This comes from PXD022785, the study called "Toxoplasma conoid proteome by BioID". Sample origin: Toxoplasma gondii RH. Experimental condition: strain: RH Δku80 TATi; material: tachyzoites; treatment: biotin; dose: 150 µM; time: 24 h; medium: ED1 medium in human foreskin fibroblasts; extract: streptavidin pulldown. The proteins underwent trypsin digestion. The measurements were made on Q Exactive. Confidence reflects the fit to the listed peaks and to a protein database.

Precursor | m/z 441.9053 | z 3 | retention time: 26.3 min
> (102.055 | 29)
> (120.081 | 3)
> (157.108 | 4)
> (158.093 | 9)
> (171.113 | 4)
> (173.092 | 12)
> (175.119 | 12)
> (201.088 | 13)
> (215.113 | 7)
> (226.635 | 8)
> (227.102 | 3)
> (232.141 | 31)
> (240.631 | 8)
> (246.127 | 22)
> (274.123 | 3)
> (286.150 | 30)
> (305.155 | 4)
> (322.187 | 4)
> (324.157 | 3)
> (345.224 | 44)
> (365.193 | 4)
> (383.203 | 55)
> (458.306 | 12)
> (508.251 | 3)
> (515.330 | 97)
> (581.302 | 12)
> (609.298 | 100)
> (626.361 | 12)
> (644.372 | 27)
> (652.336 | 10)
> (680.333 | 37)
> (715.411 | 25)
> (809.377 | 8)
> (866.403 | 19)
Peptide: REPPEAEGLLGR, 99%
PTMs: none
Theoretical neutral mass: 1322.6943 Da
Mass error: -0.1 ppm
Share of listed intensity explained: 94%
Cleavages seen: 10 of 11
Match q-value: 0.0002
Ion assignments: 175.119 y1, 232.141 y2, 345.224 y3, 458.306 y4, 515.330 y5, 644.372 y6, 715.411 y7, 286.150 b2, 383.203 b3, 240.631 b4²⁺, 609.298 b5, 305.155 b5²⁺, 680.333 b6, 809.377 b7, 866.403 b8, 157.108 y1-H2O, 158.093 y1-NH3, 215.113 y2-NH3, 626.361 y6-H2O, 365.193 b3-H2O, 581.302 a5, 652.336 a6, 171.113 internal GL, 173.092 internal EA-CO, 201.088 internal EA, 227.102 internal EP, 324.157 internal EPP, 102.055 imm(E)